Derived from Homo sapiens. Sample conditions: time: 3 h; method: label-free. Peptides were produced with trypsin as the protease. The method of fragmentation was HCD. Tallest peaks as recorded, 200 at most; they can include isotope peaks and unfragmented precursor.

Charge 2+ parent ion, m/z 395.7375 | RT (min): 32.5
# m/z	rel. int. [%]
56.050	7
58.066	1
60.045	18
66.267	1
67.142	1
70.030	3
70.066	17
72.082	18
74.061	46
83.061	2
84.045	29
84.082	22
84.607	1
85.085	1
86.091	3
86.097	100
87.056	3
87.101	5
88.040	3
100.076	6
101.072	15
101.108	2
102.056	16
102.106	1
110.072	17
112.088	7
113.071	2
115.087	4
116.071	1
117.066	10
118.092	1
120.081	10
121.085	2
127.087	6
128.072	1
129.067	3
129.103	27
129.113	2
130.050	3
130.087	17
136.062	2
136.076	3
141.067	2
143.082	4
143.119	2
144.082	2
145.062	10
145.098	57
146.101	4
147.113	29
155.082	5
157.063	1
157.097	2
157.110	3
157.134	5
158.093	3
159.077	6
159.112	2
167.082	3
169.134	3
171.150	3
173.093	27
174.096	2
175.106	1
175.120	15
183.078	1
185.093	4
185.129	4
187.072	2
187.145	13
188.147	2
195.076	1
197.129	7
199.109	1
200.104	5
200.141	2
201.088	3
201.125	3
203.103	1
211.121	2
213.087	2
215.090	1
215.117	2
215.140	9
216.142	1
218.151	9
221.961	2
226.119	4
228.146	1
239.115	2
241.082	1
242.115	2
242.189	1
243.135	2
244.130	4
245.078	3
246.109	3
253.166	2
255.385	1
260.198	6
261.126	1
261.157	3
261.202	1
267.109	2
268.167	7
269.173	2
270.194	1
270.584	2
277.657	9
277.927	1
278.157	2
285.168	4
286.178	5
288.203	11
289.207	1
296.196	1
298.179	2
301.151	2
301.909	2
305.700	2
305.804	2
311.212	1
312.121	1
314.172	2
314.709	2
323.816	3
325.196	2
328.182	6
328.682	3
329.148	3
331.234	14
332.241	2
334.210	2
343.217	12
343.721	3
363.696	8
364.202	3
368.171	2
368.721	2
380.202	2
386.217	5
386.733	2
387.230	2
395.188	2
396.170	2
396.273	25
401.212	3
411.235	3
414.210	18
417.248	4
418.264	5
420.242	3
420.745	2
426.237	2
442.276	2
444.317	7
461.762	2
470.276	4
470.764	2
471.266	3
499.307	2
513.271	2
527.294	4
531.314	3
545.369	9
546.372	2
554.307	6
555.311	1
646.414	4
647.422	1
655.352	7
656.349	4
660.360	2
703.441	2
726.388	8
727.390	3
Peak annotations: {"60.045": "a1", "74.061": "imm(T)", "84.082": "imm(K-NH3)", "85.085": "imm(K-NH3) M+1", "86.097": "imm(L/I)", "87.101": "imm(L/I) M+1", "101.108": "imm(K)", "117.066": "a2", "129.103": "y1-H2O", "130.087": "y1-NH3", "145.062": "b2", "147.113": "y1", "242.189": "y2-H2O", "246.109": "b3", "260.198": "y2", "261.202": "y2 M+1", "268.167": "internal TIA-H2O", "269.173": "internal TIA-H2O M+1", "286.178": "internal TIA", "314.709": "y6-H2O^2", "329.148": "b4-H2O", "331.234": "y3", "332.241": "y3 M+1", "343.217": "y7-H2O^2", "343.721": "y7-H2O^2 M+1", "386.733": "precursor-H2O^2", "387.230": "precursor-NH3^2", "444.317": "y4", "513.271": "b6-H2O", "545.369": "y5", "546.372": "y5 M+1", "646.414": "y6", "647.422": "y6 M+1", "703.441": "y7"}
Peptide: SGTTIALK
Probability correct: 99%
Mass error: +1.0 ppm; Bonds covered: 7 of 7; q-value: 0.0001; Measured neutral mass: 789.460 Da
Further peaks fit a co-eluting peptide: TAATLATHELR, charge 3, m/z 395.22; its peaks: b2 173.093, y1 175.120, b3 244.130, y2 288.203, y3 417.248, y4 554.307, y5 655.352, y6 726.388